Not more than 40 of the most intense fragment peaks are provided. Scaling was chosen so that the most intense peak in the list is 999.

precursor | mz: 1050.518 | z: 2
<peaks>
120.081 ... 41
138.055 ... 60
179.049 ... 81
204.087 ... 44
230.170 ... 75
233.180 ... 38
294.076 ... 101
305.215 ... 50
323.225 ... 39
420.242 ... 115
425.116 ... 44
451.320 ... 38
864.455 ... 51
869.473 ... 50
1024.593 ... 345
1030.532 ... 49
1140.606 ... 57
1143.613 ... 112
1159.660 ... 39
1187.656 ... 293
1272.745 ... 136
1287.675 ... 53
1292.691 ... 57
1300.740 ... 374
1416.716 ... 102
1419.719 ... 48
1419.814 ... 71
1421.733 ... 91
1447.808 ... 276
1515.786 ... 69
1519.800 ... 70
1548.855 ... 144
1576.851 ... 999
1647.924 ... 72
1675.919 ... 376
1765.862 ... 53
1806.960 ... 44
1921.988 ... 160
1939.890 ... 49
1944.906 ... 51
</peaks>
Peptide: (tmtpro)-DGK(tmtpro)DYIFEVMDC(cam)
Confidence in the match: 99%
Alternatives: none found
Modifications: a TMTpro tag on the N-terminus, a TMTpro tag on K3 and carbamidomethylation on C12
Formula: C80[13C]14H144N16[15N]4O29S2
Monoisotopic mass: 2099.0201 Da
Peptide ends: one end was not made by the enzyme
What each peak is:
<peaks>
120.081 ... 41 "imm F"
138.055 ... 60 "n/a"
179.049 ... 81 "y1"
204.087 ... 44 "n/a"
230.170 ... 75 "n/a"
233.180 ... 38 "n/a"
294.076 ... 101 "y2"
305.215 ... 50 "tag ion"
323.225 ... 39 "n/a"
420.242 ... 115 "b1"
425.116 ... 44 "y3"
451.320 ... 38 "n/a"
864.455 ... 51 "n/a"
869.473 ... 50 "n/a"
1024.593 ... 345 "b4"
1030.532 ... 49 "n/a"
1140.606 ... 57 "n/a"
1143.613 ... 112 "n/a"
1159.660 ... 39 "a5"
1187.656 ... 293 "b5"
1272.745 ... 136 "a6"
1287.675 ... 53 "n/a"
1292.691 ... 57 "n/a"
1300.740 ... 374 "b6"
1416.716 ... 102 "n/a"
1419.719 ... 48 "n/a"
1419.814 ... 71 "a7"
1421.733 ... 91 "n/a"
1447.808 ... 276 "b7"
1515.786 ... 69 "n/a"
1519.800 ... 70 "n/a"
1548.855 ... 144 "a8"
1576.851 ... 999 "b8"
1647.924 ... 72 "a9"
1675.919 ... 376 "b9"
1765.862 ... 53 "n/a"
1806.960 ... 44 "b10"
1921.988 ... 160 "b11"
1939.890 ... 49 "n/a"
1944.906 ... 51 "n/a"
</peaks>

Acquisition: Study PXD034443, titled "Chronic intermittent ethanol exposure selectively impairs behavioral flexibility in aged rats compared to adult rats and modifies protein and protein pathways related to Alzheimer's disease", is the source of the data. The sample originates from Rattus norvegicus. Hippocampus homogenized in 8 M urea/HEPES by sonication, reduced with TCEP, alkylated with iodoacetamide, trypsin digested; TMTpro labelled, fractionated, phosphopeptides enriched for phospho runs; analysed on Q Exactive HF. Recorded for this sample: material: hippocampus; time: young adult (8 weeks old at start); tmt mix: ethanol gavage and water gavage rats; fraction: 19. Protease for the digest: trypsin. For these measurements the instrument was Q Exactive HF.